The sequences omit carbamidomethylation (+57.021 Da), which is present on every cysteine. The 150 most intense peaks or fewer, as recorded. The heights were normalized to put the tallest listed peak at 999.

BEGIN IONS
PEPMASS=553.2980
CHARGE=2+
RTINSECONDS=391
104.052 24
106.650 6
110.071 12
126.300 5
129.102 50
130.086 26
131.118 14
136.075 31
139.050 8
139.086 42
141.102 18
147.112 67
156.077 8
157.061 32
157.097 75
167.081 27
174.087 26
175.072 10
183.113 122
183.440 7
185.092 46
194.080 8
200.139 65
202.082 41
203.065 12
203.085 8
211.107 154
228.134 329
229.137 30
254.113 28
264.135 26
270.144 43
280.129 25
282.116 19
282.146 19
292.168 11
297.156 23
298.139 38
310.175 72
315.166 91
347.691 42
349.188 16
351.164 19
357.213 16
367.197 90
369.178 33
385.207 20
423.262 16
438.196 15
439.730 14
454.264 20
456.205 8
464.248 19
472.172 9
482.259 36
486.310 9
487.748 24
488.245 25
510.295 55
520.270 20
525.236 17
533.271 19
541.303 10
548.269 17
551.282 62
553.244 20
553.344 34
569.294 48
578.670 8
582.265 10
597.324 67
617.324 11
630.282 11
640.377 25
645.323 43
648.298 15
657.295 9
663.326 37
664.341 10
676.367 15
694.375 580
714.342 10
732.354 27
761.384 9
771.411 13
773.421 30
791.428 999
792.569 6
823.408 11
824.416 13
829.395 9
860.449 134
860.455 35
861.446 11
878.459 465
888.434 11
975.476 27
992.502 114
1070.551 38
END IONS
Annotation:
y(1) +K: 147.112
y(2) +Y: 310.175
y(3) +I: 423.262
y(4) +S: 510.295
y(5) +S: 597.324
y(6) +P: 694.375
y(6)²⁺: 347.691
y(7) +P: 791.428
y(8) +S: 878.459
y(8)²⁺: 439.730
y(9) +N: 992.502
b(2) +LN: 228.134
b(3) +S: 315.166
y(1)-H2O: 129.102
y(1)-NH3: 130.086
y(2)-H2O: 292.168
y(6)-H2O: 676.367
y(7)-H2O: 773.421
y(8)-H2O: 860.449
y(9)-NH3: 975.476
y(9)-H2O²⁺: 487.748
y(9)-NH3²⁺: 488.245
b(2)-NH3: 211.107
b(3)-H2O: 297.156
b(3)-NH3: 298.139
a(2): 200.139
SS-H2O internal: 157.061
SP-CO internal: 157.097
SP-H2O internal: 167.081
NS-CO internal: 174.087
SS internal: 175.072
SP internal: 185.092
NS internal: 202.082
SPP-H2O internal: 264.135
SPP internal: 282.146
SPPS internal: 369.178
PSSI internal: 385.207
PPSSI internal: 482.259
PSSIY internal: 548.269
PPSSIY internal: 645.323
Imm-Y: 136.075
NS internal isotope: 203.085
b(2) isotope: 229.137
y(8)-H2O isotope: 861.446
Interpretation: LNSPPSSIYK, 99%
Elemental formula: C50H80N12O16; Error: -0.1 ppm; Intensity explained: 78%; Observed mass: 1104.581 Da

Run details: Experimental condition: material: cells. The digest was prepared with trypsin. Spectra from Orbitrap Fusion Lumos.